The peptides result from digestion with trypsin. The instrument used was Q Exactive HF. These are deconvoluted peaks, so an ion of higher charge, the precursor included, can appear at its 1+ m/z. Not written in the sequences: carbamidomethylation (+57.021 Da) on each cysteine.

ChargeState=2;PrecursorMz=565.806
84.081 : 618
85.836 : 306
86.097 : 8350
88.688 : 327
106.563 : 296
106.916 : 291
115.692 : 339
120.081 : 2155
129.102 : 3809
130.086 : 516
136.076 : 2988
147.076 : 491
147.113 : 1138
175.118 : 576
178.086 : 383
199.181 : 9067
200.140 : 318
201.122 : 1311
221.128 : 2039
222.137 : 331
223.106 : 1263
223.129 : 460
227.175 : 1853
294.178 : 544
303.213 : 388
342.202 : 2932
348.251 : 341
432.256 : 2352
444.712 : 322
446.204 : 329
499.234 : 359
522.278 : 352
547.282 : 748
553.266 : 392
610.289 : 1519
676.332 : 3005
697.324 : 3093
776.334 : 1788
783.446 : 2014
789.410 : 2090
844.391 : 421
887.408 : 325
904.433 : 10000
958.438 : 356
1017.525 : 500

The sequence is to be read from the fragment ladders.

The precursor at m/z 565.806, charge 2+, has a neutral mass of 1129.597 Da.

Here is the y series, read from the C-terminus and starting from water plus a proton (19.018):
y1 147.113: +128.095 = K
y2 303.213: +156.100 = R
y3 432.256: +129.043 = E
y4 547.282: +115.026 = D
y5 676.332: +129.050 = E
y6 789.410: +113.078 = L/I
y7 904.433: +115.023 = D
y8 1017.525: +113.092 = L/I
Intact peptide (MH+) less the final y ion: 113.08 = L/I

b ions, from the N-terminus, starting at a proton (1.007):
b2 227.175: +226.168 = a gap consistent with L/I + L/I
b3 342.202: +115.027 = D

matched_peptide = LIDIEDERK; calculated_mass = 1129.598 Da. Note that the steps do not separate L from I.

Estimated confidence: 99%
Fragment matches:
  147.11 y1
  303.21 y2
  432.26 y3
  547.28 y4
  676.33 y5
  789.41 y6
  904.43 y7
  1017.53 y8
  227.18 b2
  342.20 b3
  129.10 y1-H2O
  130.09 y1-NH3
  887.41 y7-NH3
  199.18 a2
  84.08 Imm-K-NH3
  86.10 Imm-L/I